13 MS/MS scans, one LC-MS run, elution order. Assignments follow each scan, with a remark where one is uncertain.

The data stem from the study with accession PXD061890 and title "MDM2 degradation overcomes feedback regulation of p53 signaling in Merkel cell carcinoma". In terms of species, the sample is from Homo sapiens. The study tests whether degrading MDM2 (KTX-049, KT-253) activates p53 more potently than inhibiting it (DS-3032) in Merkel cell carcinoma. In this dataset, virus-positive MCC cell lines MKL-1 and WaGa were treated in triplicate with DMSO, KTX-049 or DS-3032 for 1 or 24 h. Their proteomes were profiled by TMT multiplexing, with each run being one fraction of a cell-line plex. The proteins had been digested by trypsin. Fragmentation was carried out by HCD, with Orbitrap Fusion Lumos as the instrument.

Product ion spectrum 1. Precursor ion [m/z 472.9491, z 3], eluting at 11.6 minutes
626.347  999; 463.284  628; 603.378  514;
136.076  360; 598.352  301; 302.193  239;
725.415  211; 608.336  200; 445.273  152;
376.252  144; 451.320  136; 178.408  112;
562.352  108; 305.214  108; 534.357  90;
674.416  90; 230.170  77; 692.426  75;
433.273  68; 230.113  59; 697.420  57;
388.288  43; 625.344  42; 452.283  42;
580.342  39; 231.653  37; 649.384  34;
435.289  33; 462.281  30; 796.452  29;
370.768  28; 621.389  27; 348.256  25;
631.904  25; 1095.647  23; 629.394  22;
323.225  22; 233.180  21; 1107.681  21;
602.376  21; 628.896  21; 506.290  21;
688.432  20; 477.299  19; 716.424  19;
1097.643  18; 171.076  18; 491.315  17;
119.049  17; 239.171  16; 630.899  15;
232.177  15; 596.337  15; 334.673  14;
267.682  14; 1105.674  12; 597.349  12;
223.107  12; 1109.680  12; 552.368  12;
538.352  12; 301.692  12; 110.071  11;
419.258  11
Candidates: {"[TMTpro]-ASYVAST[Dehydrated]K[TMTpro]": "65%", "[TMTpro]-ASYVAS[Dehydrated]TK[TMTpro]": "25%"}
Localization is not certain.
Marked peaks for the leading candidate: 451.320 y1 | 534.357 y2 | 267.682 y2++ | 621.389 y3 | 692.426 y4 | 376.252 b1 | 463.284 b2 | 626.347 b3 | 725.415 b4 | 796.452 b5 | 603.378 y3-H2O | 302.193 y3-H2O++ | 674.416 y4-H2O | 445.273 b2-H2O | 608.336 b3-H2O | 348.256 a1 | 435.289 a2 | 598.352 a3 | 697.420 a4 | 171.076 internal-ST[Dehydrated] | 136.076 immonium Y | 305.214 whole tag

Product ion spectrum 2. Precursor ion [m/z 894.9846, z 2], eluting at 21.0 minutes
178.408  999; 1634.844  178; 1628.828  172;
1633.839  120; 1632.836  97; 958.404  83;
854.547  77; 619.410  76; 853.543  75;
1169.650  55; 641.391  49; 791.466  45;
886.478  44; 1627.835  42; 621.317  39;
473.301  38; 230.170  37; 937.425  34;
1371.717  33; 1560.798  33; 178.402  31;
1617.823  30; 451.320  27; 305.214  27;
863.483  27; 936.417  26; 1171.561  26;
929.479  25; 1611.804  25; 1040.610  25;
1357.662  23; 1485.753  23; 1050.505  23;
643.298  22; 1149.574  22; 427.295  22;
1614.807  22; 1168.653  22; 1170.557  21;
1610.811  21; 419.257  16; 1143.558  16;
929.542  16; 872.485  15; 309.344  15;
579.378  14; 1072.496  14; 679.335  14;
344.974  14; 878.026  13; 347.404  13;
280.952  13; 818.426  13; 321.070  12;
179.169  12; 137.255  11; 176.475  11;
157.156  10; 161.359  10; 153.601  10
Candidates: {"[TMTpro]-NSDEADLVPAK[TMTpro] with a sodium ion in place of a proton (+21.982 Da) (unlocalised)": "40%", "other": "60%"}
Marked peaks: 451.320 y1 | 619.410 y3 | 1168.653 y8 | 419.257 b1 | 621.317 b3 | 958.404 b6 | 1170.557 b8 | 886.478 precursor-NH3++ | 305.214 whole tag | 1171.561 b8 M+1

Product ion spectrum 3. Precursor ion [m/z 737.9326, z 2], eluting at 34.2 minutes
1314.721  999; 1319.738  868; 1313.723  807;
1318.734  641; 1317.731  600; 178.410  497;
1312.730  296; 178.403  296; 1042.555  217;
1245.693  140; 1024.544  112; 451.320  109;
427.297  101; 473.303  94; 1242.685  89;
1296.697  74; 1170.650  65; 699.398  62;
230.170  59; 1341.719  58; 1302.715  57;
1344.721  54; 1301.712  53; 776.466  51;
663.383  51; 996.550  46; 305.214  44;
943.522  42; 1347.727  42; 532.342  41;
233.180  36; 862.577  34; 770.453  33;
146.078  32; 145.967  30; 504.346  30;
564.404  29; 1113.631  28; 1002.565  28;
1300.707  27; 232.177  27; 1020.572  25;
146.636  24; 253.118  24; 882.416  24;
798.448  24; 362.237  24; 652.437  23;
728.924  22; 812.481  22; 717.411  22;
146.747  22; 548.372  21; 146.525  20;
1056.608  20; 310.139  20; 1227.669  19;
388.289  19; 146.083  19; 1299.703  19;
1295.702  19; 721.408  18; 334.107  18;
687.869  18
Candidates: {"[TMTpro]-GGIMLPEK[TMTpro], carrying a sodium ion in place of a proton (+21.982 Da) at an undetermined site": "40%", "other": "60%"}
Marked peaks: 451.320 y1 | 699.398 y3 | 812.481 y4 | 943.522 y5 | 1056.608 y6 | 1113.631 y7 | 362.237 b1 | 532.342 b3 | 663.383 b4 | 776.466 b5 | 1024.544 b7 | 504.346 a3 | 996.550 a7 | 728.924 precursor-H2O++ | 305.214 whole tag

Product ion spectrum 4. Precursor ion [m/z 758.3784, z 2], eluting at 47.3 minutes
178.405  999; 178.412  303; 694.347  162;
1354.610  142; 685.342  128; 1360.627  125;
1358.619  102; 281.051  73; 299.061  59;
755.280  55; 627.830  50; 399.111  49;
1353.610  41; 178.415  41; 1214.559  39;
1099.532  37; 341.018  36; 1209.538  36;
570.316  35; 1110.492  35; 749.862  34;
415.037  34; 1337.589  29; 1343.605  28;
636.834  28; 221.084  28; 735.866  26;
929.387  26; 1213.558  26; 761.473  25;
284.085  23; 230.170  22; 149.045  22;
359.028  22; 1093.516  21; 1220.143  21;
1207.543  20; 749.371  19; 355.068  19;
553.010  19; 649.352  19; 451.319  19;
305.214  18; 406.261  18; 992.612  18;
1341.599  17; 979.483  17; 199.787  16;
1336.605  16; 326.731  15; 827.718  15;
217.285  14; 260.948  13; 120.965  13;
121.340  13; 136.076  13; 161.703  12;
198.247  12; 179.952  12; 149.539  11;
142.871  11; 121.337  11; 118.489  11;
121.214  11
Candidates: {"[TMTpro]-TLLEQLDDDQ, carrying a sodium ion in place of a proton (+21.982 Da) at an undetermined site": "30%", "other": "70%"}
Marked peaks: 284.085 y2 | 399.111 y3 | 755.280 y6 | 1110.492 y9 | 406.261 b1 | 761.473 b4 | 749.371 precursor-H2O++ | 749.862 precursor-NH3++ | 305.214 whole tag

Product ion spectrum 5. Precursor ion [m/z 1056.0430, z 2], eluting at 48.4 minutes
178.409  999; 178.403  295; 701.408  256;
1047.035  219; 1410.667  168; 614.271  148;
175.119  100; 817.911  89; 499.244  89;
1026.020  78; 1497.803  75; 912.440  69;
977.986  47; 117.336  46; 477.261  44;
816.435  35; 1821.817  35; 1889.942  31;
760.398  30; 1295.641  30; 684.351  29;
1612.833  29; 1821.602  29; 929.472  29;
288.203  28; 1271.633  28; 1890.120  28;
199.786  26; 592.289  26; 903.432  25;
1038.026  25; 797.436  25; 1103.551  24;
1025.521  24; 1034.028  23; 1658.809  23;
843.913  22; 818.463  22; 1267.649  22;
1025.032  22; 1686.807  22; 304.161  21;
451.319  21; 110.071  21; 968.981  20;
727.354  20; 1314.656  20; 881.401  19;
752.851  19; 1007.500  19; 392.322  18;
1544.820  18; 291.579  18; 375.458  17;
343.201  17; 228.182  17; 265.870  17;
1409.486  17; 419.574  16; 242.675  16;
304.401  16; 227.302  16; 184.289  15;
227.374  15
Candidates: {"[TMTpro]-GDDLLPAGTEDYIHIR and a sodium ion in place of a proton (+21.982 Da), position not fixed by the fragments": "90%"}
Marked peaks: 175.119 y1 | 288.203 y2 | 701.408 y5 | 816.435 y6 | 1103.551 y9 | 1271.633 y11 | 1497.803 y13 | 1612.833 y14 | 499.244 b2 | 614.271 b3 | 727.354 b4 | 1295.641 b10 | 1410.667 b11 | 1686.807 b13 | 912.440 b14++ | 968.981 b15++ | 684.351 y12-NH3++ | 903.432 b14-H2O++ | 1267.649 a10 | 1658.809 a13 | 1047.035 precursor-H2O++ | 110.071 immonium H

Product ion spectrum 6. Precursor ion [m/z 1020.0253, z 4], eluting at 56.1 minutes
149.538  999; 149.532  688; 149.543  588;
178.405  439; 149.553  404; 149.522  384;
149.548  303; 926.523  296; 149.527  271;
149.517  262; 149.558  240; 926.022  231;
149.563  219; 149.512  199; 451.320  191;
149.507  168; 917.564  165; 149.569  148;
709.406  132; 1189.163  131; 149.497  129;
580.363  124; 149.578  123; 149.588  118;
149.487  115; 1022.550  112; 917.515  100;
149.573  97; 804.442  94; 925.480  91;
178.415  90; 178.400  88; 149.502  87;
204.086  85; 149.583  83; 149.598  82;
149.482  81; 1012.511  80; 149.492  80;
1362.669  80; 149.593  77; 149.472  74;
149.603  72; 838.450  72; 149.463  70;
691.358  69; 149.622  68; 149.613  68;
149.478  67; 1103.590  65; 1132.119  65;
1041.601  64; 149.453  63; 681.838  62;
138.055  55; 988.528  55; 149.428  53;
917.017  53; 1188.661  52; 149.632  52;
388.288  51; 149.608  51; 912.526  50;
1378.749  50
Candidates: {"[TMTpro]-QEELLGELDSK[TMTpro]PDTVIAN[Deamidated]GEDTTSSEEEK[TMTpro]": "85%", "[TMTpro]-QEELLGELDSK[TMTpro]PDTVIANGEDTTSSEEEK[TMTpro] isolated at M+1": "5%"}
Deamidation and a 13C precursor both add about 1 Da.
Mods: a TMTpro tag on the N-terminus, a TMTpro tag on K11, deamidation on N18 and a TMTpro tag on K29; Chemical formula: C154[13C]21H285N35[15N]6O68; Precursor mass error: +2.2 ppm
Marked peaks for the leading candidate: 451.320 y1 | 580.363 y2 | 709.406 y3 | 838.450 y4 | 925.480 y5 | 1012.511 y6 | 691.358 b3 | 804.442 b4 | 1103.590 b7 | 926.022 b11++ | 1132.119 b15++ | 1188.661 b16++ | 917.017 b11-H2O++ | 917.515 b11-H2O++ M+1 | 926.523 b11++ M+1 | 1189.163 b16++ M+1

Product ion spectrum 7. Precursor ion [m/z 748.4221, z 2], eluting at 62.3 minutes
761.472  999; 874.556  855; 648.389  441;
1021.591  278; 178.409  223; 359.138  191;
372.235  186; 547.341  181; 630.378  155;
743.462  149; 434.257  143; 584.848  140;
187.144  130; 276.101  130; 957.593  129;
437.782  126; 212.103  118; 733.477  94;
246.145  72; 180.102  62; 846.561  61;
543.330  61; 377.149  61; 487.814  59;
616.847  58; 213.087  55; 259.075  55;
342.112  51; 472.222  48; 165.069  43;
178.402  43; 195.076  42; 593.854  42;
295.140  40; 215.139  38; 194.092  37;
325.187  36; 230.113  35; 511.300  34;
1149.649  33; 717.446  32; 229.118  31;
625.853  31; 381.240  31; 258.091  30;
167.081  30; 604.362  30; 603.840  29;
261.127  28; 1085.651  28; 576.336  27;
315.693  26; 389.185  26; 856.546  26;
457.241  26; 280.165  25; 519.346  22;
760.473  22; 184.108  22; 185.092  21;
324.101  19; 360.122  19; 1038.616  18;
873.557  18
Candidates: {"[TMTpro]-EITLLM[Oxidation]QTLN": "99%"}
Mods: a TMTpro tag on the N-terminus and oxidation on M6; Chemical formula: C59[13C]7H115N13[15N]2O21S; Precursor mass error: +0.6 ppm
Marked peaks: 246.145 y2 | 434.257 b1 | 547.341 b2 | 648.389 b3 | 761.472 b4 | 874.556 b5 | 1021.591 b6 | 1149.649 b7 | 229.118 y2-NH3 | 457.241 y4-H2O | 630.378 b3-H2O | 743.462 b4-H2O | 856.546 b5-H2O | 957.593 b6-CH4SO | 1085.651 b7-CH4SO | 519.346 a2 | 733.477 a4 | 846.561 a5 | 187.144 internal-IT-CO | 212.103 internal-QT-H2O | 215.139 internal-IT | 230.113 internal-QT | 261.127 internal-LM[Oxidation] | 276.101 internal-M[Oxidation]Q | 359.138 internal-M[Oxidation]QT-H2O | 377.149 internal-M[Oxidation]QT | 389.185 internal-LM[Oxidation]Q

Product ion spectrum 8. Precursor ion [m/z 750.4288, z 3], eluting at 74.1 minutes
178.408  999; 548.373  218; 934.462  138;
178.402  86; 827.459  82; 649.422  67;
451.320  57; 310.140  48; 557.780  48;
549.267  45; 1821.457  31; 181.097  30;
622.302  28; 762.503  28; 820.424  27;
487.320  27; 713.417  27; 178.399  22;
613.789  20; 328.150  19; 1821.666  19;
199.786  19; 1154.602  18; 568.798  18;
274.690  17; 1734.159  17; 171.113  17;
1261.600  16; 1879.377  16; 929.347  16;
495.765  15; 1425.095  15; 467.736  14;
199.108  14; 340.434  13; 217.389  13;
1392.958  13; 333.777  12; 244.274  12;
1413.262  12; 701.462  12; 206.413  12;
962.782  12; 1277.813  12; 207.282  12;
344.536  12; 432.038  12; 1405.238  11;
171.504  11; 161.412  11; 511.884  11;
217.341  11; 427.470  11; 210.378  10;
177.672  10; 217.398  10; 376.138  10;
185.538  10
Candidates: {"[TMTpro]-C[Carbamidomethyl]LP[Oxidation]ENPTELLLTPK[TMTpro]": "70%", "other": "30%"}
Marked peaks: 451.320 y1 | 548.373 y2 | 274.690 y2++ | 649.422 y3 | 762.503 y4 | 820.424 b4 | 934.462 b5 | 1261.600 b8 | 310.140 internal-PTE-H2O | 328.150 internal-PTE

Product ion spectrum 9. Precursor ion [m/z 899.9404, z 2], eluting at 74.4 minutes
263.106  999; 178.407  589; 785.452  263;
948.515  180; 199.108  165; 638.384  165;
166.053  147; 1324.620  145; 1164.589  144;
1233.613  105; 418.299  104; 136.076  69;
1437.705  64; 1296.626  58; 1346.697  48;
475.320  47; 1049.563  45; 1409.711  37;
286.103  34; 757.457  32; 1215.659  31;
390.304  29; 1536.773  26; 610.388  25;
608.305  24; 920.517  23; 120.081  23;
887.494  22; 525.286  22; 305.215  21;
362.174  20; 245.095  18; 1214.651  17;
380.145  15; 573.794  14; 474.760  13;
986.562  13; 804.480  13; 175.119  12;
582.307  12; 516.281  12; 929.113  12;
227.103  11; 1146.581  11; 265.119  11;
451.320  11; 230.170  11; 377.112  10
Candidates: {"[TMTpro]-IGYFYTDC[Carbamidomethyl]LVPM[Oxidation]": "99%"}
Mods: a TMTpro tag on the N-terminus, carbamidomethylation on C8 and oxidation on M12; Chemical formula: C77[13C]7H124N14[15N]2O23S2; Precursor mass error: +1.1 ppm
Marked peaks: 166.053 y1 | 263.106 y2 | 362.174 y3 | 418.299 b1 | 475.320 b2 | 638.384 b3 | 785.452 b4 | 948.515 b5 | 1049.563 b6 | 1164.589 b7 | 1324.620 b8 | 1437.705 b9 | 1536.773 b10 | 199.108 y2-CH4SO | 245.095 y2-H2O | 1146.581 b7-H2O | 390.304 a1 | 610.388 a3 | 757.457 a4 | 920.517 a5 | 1296.626 a8 | 1409.711 a9 | 265.119 internal-YT | 377.112 internal-TDC[Carbamidomethyl] | 380.145 internal-YTD | 120.081 immonium F | 136.076 immonium Y | 305.215 whole tag

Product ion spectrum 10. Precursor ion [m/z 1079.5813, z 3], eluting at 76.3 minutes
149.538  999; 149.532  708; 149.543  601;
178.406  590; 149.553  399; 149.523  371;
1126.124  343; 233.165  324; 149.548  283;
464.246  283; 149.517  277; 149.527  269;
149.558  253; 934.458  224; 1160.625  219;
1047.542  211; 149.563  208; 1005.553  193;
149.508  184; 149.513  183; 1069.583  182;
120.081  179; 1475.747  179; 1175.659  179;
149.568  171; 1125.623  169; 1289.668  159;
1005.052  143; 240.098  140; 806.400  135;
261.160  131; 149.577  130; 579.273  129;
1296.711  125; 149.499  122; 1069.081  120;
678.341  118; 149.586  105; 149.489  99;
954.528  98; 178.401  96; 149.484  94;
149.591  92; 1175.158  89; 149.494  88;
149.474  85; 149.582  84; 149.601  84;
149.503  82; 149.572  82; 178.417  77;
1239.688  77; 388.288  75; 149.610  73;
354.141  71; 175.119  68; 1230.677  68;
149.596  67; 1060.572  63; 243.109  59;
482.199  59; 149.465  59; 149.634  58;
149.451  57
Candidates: {"FLEQQNQVLQTK[TMTpro]WELLQQVDTSTR": "99%"}
Mods: a TMTpro tag on K12; Chemical formula: C137[13C]7H231N37[15N]2O45; Precursor mass error: +1.8 ppm
Marked peaks: 175.119 y1 | 464.246 y4 | 579.273 y5 | 678.341 y6 | 806.400 y7 | 934.458 y8 | 1047.542 y9 | 1160.625 y10 | 1289.668 y11 | 1475.747 y12 | 954.528 y13++ | 1005.052 y14++ | 1069.081 y15++ | 1125.623 y16++ | 1175.158 y17++ | 261.160 b2 | 1060.572 y15-NH3++ | 1230.677 y18-NH3++ | 233.165 a2 | 120.081 immonium F | 1005.553 y14++ M+1 | 1069.583 y15++ M+1 | 1126.124 y16++ M+1 | 1175.659 y17++ M+1

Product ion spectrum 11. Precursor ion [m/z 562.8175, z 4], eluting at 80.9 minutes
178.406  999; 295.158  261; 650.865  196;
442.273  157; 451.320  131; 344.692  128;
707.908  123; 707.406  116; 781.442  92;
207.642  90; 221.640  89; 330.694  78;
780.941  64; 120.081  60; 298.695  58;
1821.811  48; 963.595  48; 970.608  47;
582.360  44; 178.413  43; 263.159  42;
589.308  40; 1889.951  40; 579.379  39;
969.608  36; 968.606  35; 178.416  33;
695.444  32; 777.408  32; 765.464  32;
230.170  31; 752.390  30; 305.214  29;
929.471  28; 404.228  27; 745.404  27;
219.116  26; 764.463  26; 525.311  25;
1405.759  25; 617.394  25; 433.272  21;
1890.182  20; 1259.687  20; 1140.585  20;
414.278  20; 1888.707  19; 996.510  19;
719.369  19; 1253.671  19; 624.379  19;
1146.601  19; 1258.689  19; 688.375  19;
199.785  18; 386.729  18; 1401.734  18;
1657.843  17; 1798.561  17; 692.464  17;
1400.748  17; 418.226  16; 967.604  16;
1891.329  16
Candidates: {"[TMTpro]-HM[Oxidation]VFLGGAVLADIMK[TMTpro] + a sodium ion in place of a proton (+21.982 Da) (site open)": "90%"}
Marked peaks: 451.320 y1 | 582.360 y2 | 695.444 y3 | 650.865 y10++ | 707.406 y11++ | 780.941 y12++ | 442.273 b1 | 221.640 b1++ | 589.308 b2 | 295.158 b2++ | 688.375 b3 | 344.692 b3++ | 418.226 b4++ | 777.408 b12++ | 525.311 b2-CH4SO | 624.379 b3-CH4SO | 414.278 a1 | 120.081 immonium F | 305.214 whole tag | 707.908 y11++ M+1 | 781.442 y12++ M+1

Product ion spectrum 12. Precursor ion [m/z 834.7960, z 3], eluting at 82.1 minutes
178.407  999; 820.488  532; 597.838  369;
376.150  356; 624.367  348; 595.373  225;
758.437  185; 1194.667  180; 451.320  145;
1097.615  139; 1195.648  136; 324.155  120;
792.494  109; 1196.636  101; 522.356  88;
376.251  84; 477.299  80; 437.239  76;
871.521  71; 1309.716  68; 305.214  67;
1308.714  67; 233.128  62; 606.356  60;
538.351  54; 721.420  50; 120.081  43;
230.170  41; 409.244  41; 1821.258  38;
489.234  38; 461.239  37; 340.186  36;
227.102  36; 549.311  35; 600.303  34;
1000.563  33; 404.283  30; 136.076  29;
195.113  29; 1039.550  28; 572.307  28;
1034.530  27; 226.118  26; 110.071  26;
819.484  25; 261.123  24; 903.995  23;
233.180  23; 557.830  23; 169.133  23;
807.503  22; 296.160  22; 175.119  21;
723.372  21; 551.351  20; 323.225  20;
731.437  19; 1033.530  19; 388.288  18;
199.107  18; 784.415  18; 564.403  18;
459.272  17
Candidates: {"[TMTpro]-ATFPVPYDLPPELYGSK[TMTpro]": "99%"}
Mods: a TMTpro tag on the N-terminus and a TMTpro tag on K17; Chemical formula: C107[13C]14H182N20[15N]4O32; Precursor mass error: -1.7 ppm
Marked peaks: 451.320 y1 | 538.351 y2 | 595.373 y3 | 758.437 y4 | 871.521 y5 | 1000.563 y6 | 1097.615 y7 | 549.311 y7++ | 1194.667 y8 | 597.838 y8++ | 376.251 b1 | 477.299 b2 | 624.367 b3 | 721.420 b4 | 820.488 b5 | 1308.714 b9 | 784.415 y11-H2O++ | 606.356 b3-H2O | 792.494 a5 | 195.113 internal-PP | 199.107 internal-PE-CO | 227.102 internal-PE | 233.128 internal-PY-CO | 261.123 internal-PY | 324.155 internal-PPE | 340.186 internal-PEL | 376.150 internal-PYD | 437.239 internal-LPPE | 489.234 internal-PYDL | 600.303 internal-PPELY | 120.081 immonium F | 136.076 immonium Y | 305.214 whole tag | 1309.716 b9 M+1

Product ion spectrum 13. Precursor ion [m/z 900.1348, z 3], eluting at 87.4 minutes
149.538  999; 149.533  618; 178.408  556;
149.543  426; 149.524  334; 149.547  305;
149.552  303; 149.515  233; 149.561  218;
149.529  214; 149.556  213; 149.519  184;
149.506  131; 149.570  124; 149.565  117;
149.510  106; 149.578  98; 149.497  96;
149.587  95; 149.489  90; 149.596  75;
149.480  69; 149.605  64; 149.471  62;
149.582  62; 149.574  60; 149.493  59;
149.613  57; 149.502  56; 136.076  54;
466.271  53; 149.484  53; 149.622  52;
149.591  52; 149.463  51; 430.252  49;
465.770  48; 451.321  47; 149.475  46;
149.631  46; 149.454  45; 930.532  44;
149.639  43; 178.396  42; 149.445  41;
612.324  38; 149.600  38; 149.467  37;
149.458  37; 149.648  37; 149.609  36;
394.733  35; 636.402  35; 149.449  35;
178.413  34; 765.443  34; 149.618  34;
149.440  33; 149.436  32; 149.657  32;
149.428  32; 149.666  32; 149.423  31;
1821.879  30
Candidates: {"[TMTpro]-HGVFVGSAM[Oxidation]RSESTAAAEHK[TMTpro] isolated at M+2": "30%", "other": "70%"}
Marked peaks: 451.321 y1 | 394.733 y4++ | 430.252 y5++ | 930.532 y6 | 465.770 y6++ | 466.271 y6++ M+1